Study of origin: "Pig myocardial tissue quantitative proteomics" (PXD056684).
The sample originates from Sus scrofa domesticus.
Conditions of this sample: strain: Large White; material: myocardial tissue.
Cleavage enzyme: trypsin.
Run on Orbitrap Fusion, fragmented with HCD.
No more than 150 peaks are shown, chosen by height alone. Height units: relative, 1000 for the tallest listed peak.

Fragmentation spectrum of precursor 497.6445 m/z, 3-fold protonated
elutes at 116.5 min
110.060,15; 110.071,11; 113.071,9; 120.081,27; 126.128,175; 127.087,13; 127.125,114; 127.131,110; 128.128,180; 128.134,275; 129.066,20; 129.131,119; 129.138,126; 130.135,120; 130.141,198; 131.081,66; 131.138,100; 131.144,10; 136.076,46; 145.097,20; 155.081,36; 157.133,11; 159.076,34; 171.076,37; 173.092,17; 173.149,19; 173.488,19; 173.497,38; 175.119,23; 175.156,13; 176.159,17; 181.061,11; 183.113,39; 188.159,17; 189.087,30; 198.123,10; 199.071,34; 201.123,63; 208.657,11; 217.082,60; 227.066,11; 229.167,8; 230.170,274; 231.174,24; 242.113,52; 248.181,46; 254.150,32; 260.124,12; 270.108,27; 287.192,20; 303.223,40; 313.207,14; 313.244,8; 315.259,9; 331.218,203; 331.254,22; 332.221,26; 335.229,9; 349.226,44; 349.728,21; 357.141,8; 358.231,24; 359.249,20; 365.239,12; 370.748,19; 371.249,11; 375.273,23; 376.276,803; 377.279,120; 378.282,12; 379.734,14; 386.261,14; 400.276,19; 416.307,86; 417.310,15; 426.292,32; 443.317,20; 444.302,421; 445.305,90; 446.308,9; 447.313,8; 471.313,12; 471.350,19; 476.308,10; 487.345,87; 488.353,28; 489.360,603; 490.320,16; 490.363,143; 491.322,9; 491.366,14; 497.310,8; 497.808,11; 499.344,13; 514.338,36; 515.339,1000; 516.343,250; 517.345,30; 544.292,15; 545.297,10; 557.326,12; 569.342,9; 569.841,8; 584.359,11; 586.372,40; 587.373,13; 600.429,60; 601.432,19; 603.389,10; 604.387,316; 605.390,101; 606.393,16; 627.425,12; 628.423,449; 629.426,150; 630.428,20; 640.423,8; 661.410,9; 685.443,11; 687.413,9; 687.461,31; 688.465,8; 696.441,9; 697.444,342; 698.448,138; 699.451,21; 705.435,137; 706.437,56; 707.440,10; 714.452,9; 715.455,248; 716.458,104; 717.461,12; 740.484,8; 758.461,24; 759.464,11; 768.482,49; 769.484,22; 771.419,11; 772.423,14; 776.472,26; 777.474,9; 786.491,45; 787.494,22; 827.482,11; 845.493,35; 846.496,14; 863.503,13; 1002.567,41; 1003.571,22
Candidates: {"[TMT6plex]-TIALSATDLK[TMT6plex]": "99%"}
Modifications: a TMT 6/10/11-plex tag on the N-terminus and a TMT 6/10/11-plex tag on K10; Elemental formula: C61[13C]8H121N13[15N]2O20; Calculated mass: 1489.9121 Da; Precursor error: -0.3 ppm; Bonds covered: 9 of 9; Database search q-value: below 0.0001; Neutral mass: 1489.912 Da; Residues the ladder does not order: none
Peak labels: 376.28 y1; 489.36 y2; 604.39 y3; 705.44 y4; 776.47 y5; 863.50 y6; 331.22 b1; 444.30 b2; 515.34 b3; 628.42 b4; 715.46 b5; 786.49 b6; 1002.57 b8; 359.25 y1-NH3; 471.35 y2-H2O; 586.37 y3-H2O; 758.46 y5-H2O; 379.73 y5-H2O++; 845.49 y6-H2O; 426.29 b2-H2O; 697.44 b5-H2O; 768.48 b6-H2O; 303.22 a1; 416.31 a2; 487.35 a3; 600.43 a4; 687.46 a5; 131.08 internal SA-CO; 145.10 internal AT-CO; 155.08 internal AT-H2O; 159.08 internal SA; 173.09 internal AT; 183.11 internal LS-H2O; 189.09 internal TD-CO; 199.07 internal TD-H2O; 201.12 internal LS; 217.08 internal TD; 242.11 internal SAT-H2O; 260.12 internal SAT; 230.17 tag ion; 126.13 reporter ion; 127.13 reporter ion; 127.13 reporter ion; 128.13 reporter ion; 128.13 reporter ion; 129.13 reporter ion; 129.14 reporter ion; 130.14 reporter ion; 130.14 reporter ion; 131.14 reporter ion; 131.14 reporter ion; 231.17 tag ion iso1; 332.22 b1 iso1; 377.28 y1 iso1; 378.28 y1 iso2; 417.31 a2 iso1; 445.31 b2 iso1; 446.31 b2 iso2; 488.35 a3 iso1; 490.36 y2 iso1; 491.37 y2 iso2; 516.34 b3 iso1; 517.35 b3 iso2; 587.37 y3-H2O iso1; 601.43 a4 iso1; 605.39 y3 iso1; 606.39 y3 iso2; 629.43 b4 iso1; 630.43 b4 iso2; 688.47 a5 iso1; 698.45 b5-H2O iso1; 699.45 b5-H2O iso2; 706.44 y4 iso1; 707.44 y4 iso2; 716.46 b5 iso1; 717.46 b5 iso2; 759.46 y5-H2O iso1; 769.48 b6-H2O iso1; 777.47 y5 iso1; 787.49 b6 iso1; 846.50 y6-H2O iso1; 1003.57 b8 iso1